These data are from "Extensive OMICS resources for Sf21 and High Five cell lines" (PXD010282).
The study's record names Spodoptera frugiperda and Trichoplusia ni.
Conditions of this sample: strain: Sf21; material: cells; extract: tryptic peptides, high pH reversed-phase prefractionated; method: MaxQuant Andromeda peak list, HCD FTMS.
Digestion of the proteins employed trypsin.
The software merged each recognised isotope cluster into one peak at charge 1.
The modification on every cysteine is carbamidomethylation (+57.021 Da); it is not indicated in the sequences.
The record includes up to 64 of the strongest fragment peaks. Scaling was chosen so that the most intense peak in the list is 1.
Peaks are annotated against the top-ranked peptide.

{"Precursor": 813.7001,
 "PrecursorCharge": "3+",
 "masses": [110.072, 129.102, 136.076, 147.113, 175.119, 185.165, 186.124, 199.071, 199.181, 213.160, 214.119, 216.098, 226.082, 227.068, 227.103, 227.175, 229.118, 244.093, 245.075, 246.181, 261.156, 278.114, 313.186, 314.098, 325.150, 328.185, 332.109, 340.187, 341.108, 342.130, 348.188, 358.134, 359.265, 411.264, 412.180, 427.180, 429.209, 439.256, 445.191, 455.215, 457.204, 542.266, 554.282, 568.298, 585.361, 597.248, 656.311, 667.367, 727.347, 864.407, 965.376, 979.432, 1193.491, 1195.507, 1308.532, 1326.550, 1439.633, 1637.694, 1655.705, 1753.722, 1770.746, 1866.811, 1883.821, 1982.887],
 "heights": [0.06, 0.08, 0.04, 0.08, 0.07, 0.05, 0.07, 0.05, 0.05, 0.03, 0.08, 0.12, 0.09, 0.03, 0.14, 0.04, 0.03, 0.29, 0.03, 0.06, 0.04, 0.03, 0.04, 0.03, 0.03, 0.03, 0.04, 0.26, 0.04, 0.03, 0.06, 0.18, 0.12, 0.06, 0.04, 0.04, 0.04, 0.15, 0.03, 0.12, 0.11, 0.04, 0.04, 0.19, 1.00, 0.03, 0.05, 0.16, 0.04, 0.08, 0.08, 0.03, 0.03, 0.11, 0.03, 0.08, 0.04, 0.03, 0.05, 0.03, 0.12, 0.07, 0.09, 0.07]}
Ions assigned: 147.11 [y1], 261.16 [y2], 348.19 [y3], 542.27 [y5], 656.31 [y6], 727.35 [y7], 864.41 [y8], 979.43 [y9], 1195.51 [y11], 1326.55 [y12], 1439.63 [y13], 1655.71 [y15], 1770.75 [y16], 1883.82 [y17], 1982.89 [y18], 244.09 [b2], 358.13 [b3], 457.20 [b4], 129.10 [y1-18], 1308.53 [y12-18], 1637.69 [y15-18], 1753.72 [y16-17], 226.08 [b2-18], 227.07 [b2-17], 341.11 [b3-17], 216.10 [a2], 429.21 [a4], 313.19 [int NVV], 314.10 [int DES-18], 328.19 [int VID], 332.11 [int DES], 445.19 [int IDES], 110.07 [immonium H]
Leading candidate: NENVVIDESLMSEDHANGHSNK
Assignment confidence: high
PTMs: none | Error: +0.7 ppm | Explained intensity: 41% | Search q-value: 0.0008 | Measured neutral mass: 2438.078 Da | Order not fixed by the main ion series: N1-E2, E8-S9, S12-E13, G18-H19